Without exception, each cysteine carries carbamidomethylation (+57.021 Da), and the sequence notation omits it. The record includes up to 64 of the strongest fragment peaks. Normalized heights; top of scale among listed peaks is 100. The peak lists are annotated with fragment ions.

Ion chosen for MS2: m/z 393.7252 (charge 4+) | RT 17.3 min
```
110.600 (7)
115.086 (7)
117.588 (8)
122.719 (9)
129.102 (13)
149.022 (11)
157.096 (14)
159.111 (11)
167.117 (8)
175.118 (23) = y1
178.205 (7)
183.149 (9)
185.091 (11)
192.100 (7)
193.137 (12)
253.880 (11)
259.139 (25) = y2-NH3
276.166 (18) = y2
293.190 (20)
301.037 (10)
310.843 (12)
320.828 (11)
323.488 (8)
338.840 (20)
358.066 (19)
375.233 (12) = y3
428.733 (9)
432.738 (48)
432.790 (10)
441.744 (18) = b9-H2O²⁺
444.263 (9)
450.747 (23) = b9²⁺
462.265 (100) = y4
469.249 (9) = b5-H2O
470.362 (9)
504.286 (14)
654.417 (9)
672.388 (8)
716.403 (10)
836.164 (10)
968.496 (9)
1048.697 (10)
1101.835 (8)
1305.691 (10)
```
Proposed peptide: RAASTKPSTPLSVTR
Conf.: 90%
Could also be: -
Modifications: none | Chemical formula: C66H118N22O22 | Calculated mass: 1570.8791 Da | Mass error: -4.7 ppm | Intensity explained: 35% | Bond coverage: 5 of 14 | From protein: Putative RNA polymerase-binding protein DksA (NITMOv2_0208, A0A0K2G7Q6) | Neutral mass: 1570.872 Da

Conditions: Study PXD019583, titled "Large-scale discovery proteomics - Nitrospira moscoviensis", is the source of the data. The analysed material came from Nitrospira moscoviensis. Recorded for this sample: run type: fraction series; strain: M-1; genome: NZ_CP011801.1; material: cells; medium: NOB mineral salts medium with nitrite; setting: membrane bioreactor, steady state; extract: soluble protein fraction, high pH reversed-phase fractionated; fraction: high pH fraction 6. Digested with trypsin. Instrument | Q Exactive.